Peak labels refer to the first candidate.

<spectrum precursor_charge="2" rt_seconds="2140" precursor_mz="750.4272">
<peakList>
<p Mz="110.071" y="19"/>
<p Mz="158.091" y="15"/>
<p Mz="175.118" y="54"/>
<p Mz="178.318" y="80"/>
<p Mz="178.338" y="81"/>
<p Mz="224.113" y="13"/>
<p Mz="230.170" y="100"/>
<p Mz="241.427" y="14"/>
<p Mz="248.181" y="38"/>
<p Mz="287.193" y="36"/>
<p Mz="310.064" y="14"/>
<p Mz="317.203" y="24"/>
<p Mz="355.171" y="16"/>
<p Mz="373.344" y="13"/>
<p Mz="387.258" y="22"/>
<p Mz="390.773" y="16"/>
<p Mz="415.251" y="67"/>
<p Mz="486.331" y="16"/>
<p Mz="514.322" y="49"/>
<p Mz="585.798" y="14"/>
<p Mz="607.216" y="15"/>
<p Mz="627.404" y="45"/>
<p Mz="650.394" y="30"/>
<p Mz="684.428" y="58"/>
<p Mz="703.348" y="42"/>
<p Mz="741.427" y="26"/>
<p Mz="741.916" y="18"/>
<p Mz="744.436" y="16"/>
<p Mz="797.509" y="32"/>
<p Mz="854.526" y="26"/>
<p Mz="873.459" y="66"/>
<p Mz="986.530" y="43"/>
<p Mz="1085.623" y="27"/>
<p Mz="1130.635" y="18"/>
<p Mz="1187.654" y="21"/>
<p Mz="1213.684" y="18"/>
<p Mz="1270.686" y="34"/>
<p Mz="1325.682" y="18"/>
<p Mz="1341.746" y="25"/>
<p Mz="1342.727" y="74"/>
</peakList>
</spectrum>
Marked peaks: cleaved tag = 230.170, b2 = 415.251, y9 = 873.459, b5 = 684.428, y1 = 175.118, b3 = 514.322, b4 = 627.404, y10 = 986.530, y7 = 703.348, b1 = 287.193, b6 = 797.509, y11 = 1085.623, b7 = 854.526, p-H2O(2+) = 741.427, a2 = 387.258, y12 = 1213.684, p-NH3(2+) = 741.916, a3 = 486.331, y1-NH3 = 158.091
Leading candidate: (+229.16)-GQVIGIGAGQQSR (high, 99%)
Molecular formula: C60[13C]4H111N20[15N]O20 | Theoretical neutral mass: 1498.8419 Da | Bonds covered: 8 of 12 | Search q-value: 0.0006 | Organism: Homo sapiens | Specificity: one end was not made by the enzyme | Residues the ladder does not order: A8-S12

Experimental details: Taxonomy: Homo sapiens. Sample details: material: cultured cells. Enzymatic digestion was performed using trypsin. For these measurements the instrument was Orbitrap Fusion Lumos and fragmentation was done by HCD.